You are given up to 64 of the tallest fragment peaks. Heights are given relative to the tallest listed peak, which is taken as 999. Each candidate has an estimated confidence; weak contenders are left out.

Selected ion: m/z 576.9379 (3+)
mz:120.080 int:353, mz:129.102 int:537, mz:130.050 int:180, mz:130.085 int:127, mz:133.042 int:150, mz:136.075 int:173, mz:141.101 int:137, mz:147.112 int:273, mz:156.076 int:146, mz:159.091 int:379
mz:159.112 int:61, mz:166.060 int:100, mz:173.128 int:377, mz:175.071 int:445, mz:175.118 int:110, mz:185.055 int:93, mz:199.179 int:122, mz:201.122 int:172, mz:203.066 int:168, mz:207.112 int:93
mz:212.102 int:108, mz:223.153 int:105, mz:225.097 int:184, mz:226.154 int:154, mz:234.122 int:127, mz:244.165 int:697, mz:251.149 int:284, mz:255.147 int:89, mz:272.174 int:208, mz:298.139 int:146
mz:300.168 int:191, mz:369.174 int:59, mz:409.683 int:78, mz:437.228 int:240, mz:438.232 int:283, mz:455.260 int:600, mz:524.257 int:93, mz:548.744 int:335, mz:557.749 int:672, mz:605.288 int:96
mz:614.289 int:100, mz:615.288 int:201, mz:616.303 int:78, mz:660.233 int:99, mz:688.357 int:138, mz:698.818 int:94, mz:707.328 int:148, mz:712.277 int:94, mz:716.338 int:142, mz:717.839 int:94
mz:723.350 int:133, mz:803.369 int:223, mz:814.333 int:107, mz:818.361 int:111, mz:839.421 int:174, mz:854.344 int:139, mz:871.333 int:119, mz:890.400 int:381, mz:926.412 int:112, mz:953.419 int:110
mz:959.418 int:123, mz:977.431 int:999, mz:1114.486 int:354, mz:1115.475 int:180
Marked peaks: y1 (147.112), y2 (244.165), y4 (455.260), y5 (615.288), y6 (716.338), y7 (803.369), y8 (890.400), y9 (977.431), y10 (1114.486), y10²⁺ (557.749), y11²⁺ (614.289), y12²⁺ (707.328), b2 (203.066), y1-H2O (129.102), y1-NH3 (130.085), y2-H2O (226.154), y4-NH3 (438.232), y9-H2O (959.418), y10-H2O²⁺ (548.744), y11-H2O²⁺ (605.288), y12-NH3²⁺ (698.818), b2-H2O (185.055), b3-H2O (298.139), a2 (175.071), int(SI-CO) (173.128), int(SI) (201.122), int(PN) (212.102), int(LH-CO) (223.153), int(HS) (225.097), int(LH) (251.149), int(IW-CO) (272.174), int(IW) (300.168), int(WLH) (437.228), int(WLHS) (524.257), Imm-C(cam) (133.042), Imm-W (159.091)
Proposed sequence: DSIWLHSSSTC[Carbamidomethyl]PNPK
Estimated probability: 0.99
Modified residues: carbamidomethylation on C11
Theoretical neutral mass: 1727.7937 Da
Precursor mass error: -1.1 ppm
Backbone bonds with an ion: 12 of 14
Protein's organism: Mytilus edulis
Neutral mass: 1727.792 Da
Stretches of unproven order: D1-S2, P12-N13

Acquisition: Source species: Mytilus edulis. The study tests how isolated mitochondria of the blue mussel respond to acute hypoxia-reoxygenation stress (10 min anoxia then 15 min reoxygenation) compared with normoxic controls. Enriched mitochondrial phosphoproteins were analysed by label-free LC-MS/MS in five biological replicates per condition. Digestive gland mitochondria; Pro-Q Diamond phosphoprotein enrichment; short SDS-PAGE, in-gel reduction, alkylation, trypsin digestion, StageTip cleanup; nano-LC reversed phase ESI-MS/MS on Q Exactive Plus, label-free. Experimental condition: material: digestive gland mitochondria; extract: phosphoprotein enrichment; treatment: hypoxia-reoxygenation (10 min anoxia, 15 min reoxygenation). The protease here was trypsin.